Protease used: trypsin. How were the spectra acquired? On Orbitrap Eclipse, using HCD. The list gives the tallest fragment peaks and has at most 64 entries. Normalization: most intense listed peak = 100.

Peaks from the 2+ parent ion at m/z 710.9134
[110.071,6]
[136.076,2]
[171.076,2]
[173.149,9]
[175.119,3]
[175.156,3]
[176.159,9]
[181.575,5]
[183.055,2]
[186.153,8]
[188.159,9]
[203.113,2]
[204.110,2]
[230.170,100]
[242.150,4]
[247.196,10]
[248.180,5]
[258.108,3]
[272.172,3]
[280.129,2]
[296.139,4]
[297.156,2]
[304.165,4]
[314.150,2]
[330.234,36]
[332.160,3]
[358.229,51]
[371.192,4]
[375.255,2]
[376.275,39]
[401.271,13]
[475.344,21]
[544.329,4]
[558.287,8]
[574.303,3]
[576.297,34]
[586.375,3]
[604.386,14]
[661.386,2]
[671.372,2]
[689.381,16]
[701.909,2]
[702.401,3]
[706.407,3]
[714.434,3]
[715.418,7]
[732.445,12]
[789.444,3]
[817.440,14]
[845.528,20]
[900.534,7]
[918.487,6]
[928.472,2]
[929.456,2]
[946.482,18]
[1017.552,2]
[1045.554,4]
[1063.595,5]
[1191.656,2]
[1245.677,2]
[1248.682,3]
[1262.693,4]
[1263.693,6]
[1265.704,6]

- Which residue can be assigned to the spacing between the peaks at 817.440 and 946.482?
  For a gap of 129.042, the match is glutamate (E), with residue mass 129.043.

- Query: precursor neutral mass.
  Take the m/z, subtract 1.00728, multiply what remains by 2, and you get 1419.812 Da.

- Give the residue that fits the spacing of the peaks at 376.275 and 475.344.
  The peaks are 99.069 apart, matching valine (V) with residue mass 99.068.

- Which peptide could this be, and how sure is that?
  [+229.1629]-QW[+31.9898]LQEVK[+229.1629] (confidence 0.90)

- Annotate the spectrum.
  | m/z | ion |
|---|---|
| 230.17 | intact tag |
| 242.15 | int. LQ |
| 258.11 | int. QE |
| 304.17 | int. W[+31.9898]L-CO |
| 330.23 | a_1 |
| 332.16 | int. W[+31.9898]L |
| 358.23 | b_1 |
| 371.19 | int. LQE |
| 376.28 | y_1 |
| 475.34 | y_2 |
| 558.29 | b_2-H2O |
| 576.30 | b_2 |
| 586.38 | y_3-H2O |
| 604.39 | y_3 |
| 661.39 | a_3 |
| 671.37 | b_3-H2O |
| 689.38 | b_3 |
| 701.91 | p-H2O++ |
| 702.40 | p-NH3++ |
| 714.43 | y_4-H2O |
| 715.42 | y_4-NH3 |
| 732.45 | y_4 |
| 789.44 | a_4 |
| 817.44 | b_4 |
| 845.53 | y_5 |
| 918.49 | a_5 |
| 928.47 | b_5-H2O |
| 929.46 | b_5-NH3 |
| 946.48 | b_5 |
| 1017.55 | a_6 |
| 1045.55 | b_6 |
| 1063.60 | y_6 |

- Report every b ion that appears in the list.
  b1, b2, b3, b4, b5 and b6.

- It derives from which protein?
  Aspartate aminotransferase, mitochondrial (Got2, P05202), residues 339 to 345.